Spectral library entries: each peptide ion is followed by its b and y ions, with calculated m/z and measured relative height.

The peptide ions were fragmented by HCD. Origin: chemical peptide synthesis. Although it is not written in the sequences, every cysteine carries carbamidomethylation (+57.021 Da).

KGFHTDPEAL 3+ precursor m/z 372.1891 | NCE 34
132.1019 ... 100 [y1]
186.1237 ... 3 [b2]
203.1390 ... 15 [y2]
235.6292 ... 2 [b4^2+]
286.1530 ... 2 [b5^2+]
333.1921 ... 3 [b3]
343.6665 ... 63 [b6^2+]
392.1928 ... 28 [b7^2+]
456.7141 ... 12 [b8^2+]
470.2510 ... 15 [b4]
492.2327 ... 1 [b9^2+]
571.2987 ... 6 [b5]
686.3256 ... 54 [b6]
783.3784 ... 3 [b7]
912.4210 ... 9 [b8]

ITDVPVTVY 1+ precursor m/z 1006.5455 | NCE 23
215.1390 ... 1 [b2]
330.1660 ... 4 [b3]
382.1973 ... 2 [y3]
429.2344 ... 12 [b4]
526.2871 ... 7 [b5]
578.3184 ... 100 [y5]
625.3555 ... 16 [b6]
677.3868 ... 3 [y6]
726.4033 ... 24 [b7]
792.4138 ... 1 [y7]
825.4716 ... 47 [b8]

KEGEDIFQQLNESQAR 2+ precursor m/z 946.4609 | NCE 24
175.1190 ... 2 [y1]
246.1561 ... 1 [y2]
258.1448 ... 1 [b2]
374.2146 ... 1 [y3]
444.2089 ... 2 [b4]
461.2467 ... 5 [y4]
559.2358 ... 7 [b5]
590.2892 ... 2 [y5]
672.3199 ... 6 [b6]
704.3322 ... 6 [y6]
817.4163 ... 7 [y7]
817.8921 ... 1 [y14^2+]
819.3883 ... 5 [b7]
882.4134 ... 3 [y15^2+]
945.4749 ... 8 [y8]
947.4469 ... 100 [b8]
1073.5334 ... 8 [y9]
1075.5055 ... 4 [b9]
1188.5895 ... 2 [b10]
1220.6018 ... 13 [y10]
1302.6324 ... 1 [b11]
1333.6859 ... 7 [y11]
1431.6750 ... 2 [b12]
1448.7129 ... 3 [y12]
1634.7769 ... 3 [y14]
1717.8027 ... 1 [b15]
1763.8195 ... 1 [y15]

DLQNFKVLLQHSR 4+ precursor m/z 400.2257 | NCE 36
175.1190 ... 100 [y1]
200.1086 ... 24 [y3^2+]
229.1183 ... 21 [b2]
262.1510 ... 52 [y2]
320.6799 ... 24 [y5^2+]
377.2219 ... 20 [y6^2+]
399.2099 ... 92 [y3]
426.7561 ... 9 [y7^2+]
490.8036 ... 9 [y8^2+]
527.2685 ... 88 [y4]
640.3525 ... 73 [y5]
685.3886 ... 10 [y11^2+]
753.4366 ... 64 [y6]
852.5050 ... 36 [y7]

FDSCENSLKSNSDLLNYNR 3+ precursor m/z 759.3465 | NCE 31
175.1190 ... 20 [y1]
263.1026 ... 78 [b2]
289.1619 ... 14 [y2]
350.1347 ... 16 [b3]
452.2252 ... 32 [y3]
510.1653 ... 5 [b4]
566.2681 ... 100 [y4]
639.2079 ... 5 [b5]
662.3362 ... 35 [y11^2+]
679.3522 ... 87 [y5]
718.8782 ... 7 [y12^2+]
742.8016 ... 3 [b13^2+]
762.3943 ... 14 [y13^2+]
792.4363 ... 60 [y6]
799.3436 ... 3 [b14^2+]
819.4157 ... 19 [y14^2+]
883.9370 ... 27 [y15^2+]
907.4632 ... 26 [y7]
953.3669 ... 5 [b8]
963.9523 ... 22 [y16^2+]
994.4952 ... 30 [y8]
1007.4684 ... 49 [y17^2+]
1064.9818 ... 29 [y18^2+]
1081.4619 ... 3 [b9]
1108.5382 ... 23 [y9]
1195.5702 ... 65 [y10]
1323.6652 ... 22 [y11]
1436.7493 ... 6 [y12]
1484.5958 ... 4 [b13]
1523.7812 ... 3 [y13]

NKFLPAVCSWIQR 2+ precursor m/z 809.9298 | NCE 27
175.1190 ... 1 [y1]
243.1452 ... 14 [b2]
390.2136 ... 19 [b3]
503.2976 ... 43 [b4]
558.7845 ... 4 [y9^2+]
615.3266 ... 2 [y10^2+]
689.3729 ... 1 [y5]
752.9083 ... 3 [y12^2+]
770.4559 ... 3 [b7]
849.4036 ... 6 [y6]
948.4720 ... 2 [y7]
1019.5091 ... 2 [y8]
1116.5619 ... 100 [y9]
1229.6460 ... 20 [y10]
1376.7144 ... 16 [y11]